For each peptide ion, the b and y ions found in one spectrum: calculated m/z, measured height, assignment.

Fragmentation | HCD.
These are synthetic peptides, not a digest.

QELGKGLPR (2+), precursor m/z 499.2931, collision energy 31
* 175.119  128 (y1)
* 258.108  302 (b2)
* 272.172  302 (y2)
* 285.690  81 (y5²⁺)
* 314.200  198 (y6²⁺)
* 370.742  360 (y7²⁺)
* 371.193  116 (b3)
* 385.256  93 (y3)
* 435.264  93 (y8²⁺)
* 442.277  1000 (y4)
* 570.372  198 (y5)
* 627.394  860 (y6)
* 740.478  791 (y7)
* 869.520  93 (y8)

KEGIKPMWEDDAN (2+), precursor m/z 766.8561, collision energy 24
* 133.061  167 (y1)
* 204.098  83 (y2)
* 258.145  42 (b2)
* 319.125  83 (y3)
* 428.250  250 (b4)
* 434.152  42 (y4)
* 550.284  83 (b9²⁺)
* 556.345  625 (b5)
* 563.194  83 (y5)
* 607.797  208 (b10²⁺)
* 665.311  625 (b11²⁺)
* 700.829  1000 (b12²⁺)
* 784.439  125 (b7)
* 970.518  125 (b8)
* 977.367  500 (y8)
* 1099.560  83 (b9)
* 1105.462  83 (y9)
* 1214.587  83 (b10)
* 1275.567  83 (y11)
* 1400.651  42 (b12)

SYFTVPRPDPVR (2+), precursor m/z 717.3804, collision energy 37
* 175.119  330 (y1)
* 251.103  140 (b2)
* 274.187  10 (y2)
* 371.240  1000 (y3)
* 398.171  60 (b3)
* 418.741  20 (y7²⁺)
* 499.219  50 (b4)
* 583.320  40 (y5)
* 592.333  10 (y10²⁺)
* 836.474  20 (y7)
* 851.441  20 (b7)
* 1063.521  570 (b9)
* 1259.642  20 (b11)

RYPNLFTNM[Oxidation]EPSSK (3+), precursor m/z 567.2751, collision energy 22
* 147.113  64 (y1)
* 234.145  21 (y2)
* 266.137  21 (b4²⁺)
* 320.172  43 (b2)
* 321.177  21 (y3)
* 322.679  128 (b5²⁺)
* 396.214  128 (b6²⁺)
* 404.679  85 (y7²⁺)
* 418.230  277 (y4)
* 446.737  170 (b7²⁺)
* 455.203  277 (y8²⁺)
* 528.737  192 (y9²⁺)
* 531.267  447 (b4)
* 547.272  149 (y5)
* 577.277  170 (b9²⁺)
* 585.279  21 (y10²⁺)
* 641.798  64 (b10²⁺)
* 642.300  43 (y11²⁺)
* 644.352  1000 (b5)
* 694.308  170 (y6)
* 791.420  277 (b6)
* 808.351  319 (y7)
* 909.398  596 (y8)
* 1056.467  85 (y9)

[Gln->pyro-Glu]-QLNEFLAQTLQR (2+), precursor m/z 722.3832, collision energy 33
* 175.119  140 (y1)
* 225.123  80 (b2)
* 303.178  150 (y2)
* 339.166  500 (b3)
* 416.262  110 (y3)
* 468.209  830 (b4)
* 517.309  330 (y4)
* 615.277  290 (b5)
* 645.368  400 (y5)
* 716.405  1000 (y6)
* 728.361  80 (b6)
* 799.398  20 (b7)
* 829.489  710 (y7)
* 976.557  360 (y8)
* 1105.600  50 (y9)

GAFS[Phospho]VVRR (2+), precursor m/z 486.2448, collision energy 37
* 129.066  220 (b2)
* 175.119  1000 (y1)
* 265.182  210 (y4²⁺)
* 276.134  50 (b3)
* 331.220  70 (y2)
* 430.288  160 (y3)
* 529.357  70 (y4)

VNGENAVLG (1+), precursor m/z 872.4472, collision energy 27
* 189.123  23 (y2)
* 214.119  80 (b2)
* 271.140  57 (b3)
* 288.192  23 (y3)
* 400.183  148 (b4)
* 473.272  23 (y5)
* 514.226  148 (b5)
* 585.263  1000 (b6)
* 684.331  682 (b7)
* 797.415  227 (b8)

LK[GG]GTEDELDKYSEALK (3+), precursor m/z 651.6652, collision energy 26
* 147.113  100 (y1)
* 260.197  30 (y2)
* 331.234  40 (y3)
* 356.229  120 (b2)
* 413.251  10 (b3)
* 419.737  60 (y7²⁺)
* 444.209  10 (b7²⁺)
* 477.251  40 (y8²⁺)
* 533.793  40 (y9²⁺)
* 547.309  40 (y5)
* 598.314  100 (y10²⁺)
* 643.341  50 (b5)
* 655.827  40 (y11²⁺)
* 703.844  10 (b11²⁺)
* 710.372  100 (y6)
* 720.349  30 (y12²⁺)
* 758.368  50 (b6)
* 770.872  50 (y13²⁺)
* 799.383  1000 (y14²⁺)
* 811.881  30 (b13²⁺)
* 838.467  40 (y7)
* 847.399  80 (b14²⁺)
* 887.411  70 (b7)
* 903.941  40 (b15²⁺)
* 920.452  190 (y15²⁺)
* 953.494  70 (y8)
* 1000.495  30 (b8)
* 1066.578  20 (y9)
* 1115.521  40 (b9)

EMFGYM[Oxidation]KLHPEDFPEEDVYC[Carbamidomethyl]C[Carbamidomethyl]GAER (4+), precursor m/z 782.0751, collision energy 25
* 175.119  40 (y1)
* 261.090  30 (b2)
* 296.629  40 (y5²⁺)
* 304.162  50 (y2)
* 375.199  30 (y3)
* 376.644  130 (y6²⁺)
* 432.220  190 (y4)
* 458.176  310 (y7²⁺)
* 507.710  40 (y8²⁺)
* 592.251  370 (y5)
* 623.273  10 (b15³⁺)
* 666.287  20 (b16³⁺)
* 704.629  20 (b17³⁺)
* 737.652  10 (b18³⁺)
* 747.823  30 (b12²⁺)
* 752.281  720 (y6)
* 821.357  240 (b13²⁺)
* 869.884  10 (b14²⁺)
* 915.345  810 (y7)
* 934.405  290 (b15²⁺)
* 998.926  80 (b16²⁺)
* 999.417  90 (y24³⁺)
* 1014.413  40 (y8)
* 1016.458  20 (b8)
* 1056.440  1000 (b17²⁺)
* 1105.974  350 (b18²⁺)
* 1129.440  40 (y9)
* 1153.517  70 (b9)
* 1187.506  70 (b19²⁺)
* 1258.483  10 (y10)
* 1494.639  20 (b12)
* 1641.708  20 (b13)

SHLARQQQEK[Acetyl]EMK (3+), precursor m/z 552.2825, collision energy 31
* 147.113  80 (y1)
* 225.098  490 (b2)
* 278.153  130 (y2)
* 338.182  100 (b3)
* 407.196  20 (y3)
* 475.252  30 (b8²⁺)
* 539.773  30 (b9²⁺)
* 577.301  50 (y4)
* 623.814  30 (y9²⁺)
* 624.826  80 (b10²⁺)
* 659.333  370 (y10²⁺)
* 689.347  130 (b11²⁺)
* 706.344  30 (y5)
* 715.875  1000 (y11²⁺)
* 784.404  20 (y12²⁺)
* 821.438  20 (b7)
* 834.403  20 (y6)
* 1078.539  20 (b9)

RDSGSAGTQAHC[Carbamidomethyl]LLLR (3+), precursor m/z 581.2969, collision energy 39
* 175.119  716 (y1)
* 272.135  42 (b2)
* 287.633  42 (b6²⁺)
* 288.203  105 (y2)
* 316.143  32 (b7²⁺)
* 366.667  63 (b8²⁺)
* 401.287  137 (y3)
* 406.234  274 (y6²⁺)
* 416.189  63 (b4)
* 441.753  42 (y7²⁺)
* 466.215  53 (b10²⁺)
* 503.221  211 (b5)
* 514.371  326 (y4)
* 534.745  116 (b11²⁺)
* 574.258  232 (b6)
* 614.760  158 (b12²⁺)
* 631.279  421 (b7)
* 671.302  74 (b13²⁺)
* 674.402  1000 (y5)
* 732.327  221 (b8)
* 811.461  495 (y6)
* 860.386  211 (b9)
* 882.498  305 (y7)
* 931.423  263 (b10)
* 1010.556  84 (y8)
* 1068.482  42 (b11)
* 1111.604  21 (y9)
* 1168.625  21 (y10)

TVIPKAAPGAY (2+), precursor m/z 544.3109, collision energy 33
* 182.081  480 (y1)
* 201.123  1000 (b2)
* 253.118  80 (y2)
* 310.140  30 (y3)
* 314.207  60 (b3)
* 387.711  70 (y8²⁺)
* 407.193  560 (y4)
* 444.253  30 (y9²⁺)
* 478.230  130 (y5)
* 549.267  20 (y6)
* 610.392  40 (b6)
* 677.362  60 (y7)
* 681.429  80 (b7)
* 774.414  850 (y8)
* 887.499  230 (y9)
* 906.541  30 (b10)

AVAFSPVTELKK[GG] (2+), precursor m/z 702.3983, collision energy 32
* 171.113  430 (b2)
* 242.150  550 (b3)
* 261.156  170 (y1)
* 389.251  310 (y2)
* 464.777  260 (y7²⁺)
* 476.250  60 (b5)
* 502.335  240 (y3)
* 508.293  80 (y8²⁺)
* 631.377  120 (y4)
* 672.372  20 (b7)
* 732.425  400 (y5)
* 831.493  90 (y6)
* 928.546  1000 (y7)
* 1015.578  540 (y8)
* 1162.647  190 (y9)
* 1233.684  190 (y10)

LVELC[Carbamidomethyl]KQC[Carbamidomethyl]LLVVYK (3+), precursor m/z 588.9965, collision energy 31
* 147.113  280 (y1)
* 213.160  680 (b2)
* 310.176  820 (y2)
* 342.202  190 (b3)
* 409.245  470 (y3)
* 455.286  10 (b4)
* 508.313  270 (y4)
* 516.254  50 (b8²⁺)
* 572.796  120 (b9²⁺)
* 575.836  160 (y9²⁺)
* 615.317  20 (b5)
* 621.397  210 (y5)
* 655.852  460 (y10²⁺)
* 712.394  400 (y11²⁺)
* 734.481  110 (y6)
* 743.412  40 (b6)
* 776.915  1000 (y12²⁺)
* 826.449  360 (y13²⁺)
* 871.471  10 (b7)
* 894.512  250 (y7)
* 1022.570  290 (y8)
* 1031.501  40 (b8)
* 1144.585  120 (b9)
* 1150.665  170 (y9)
* 1310.696  60 (y10)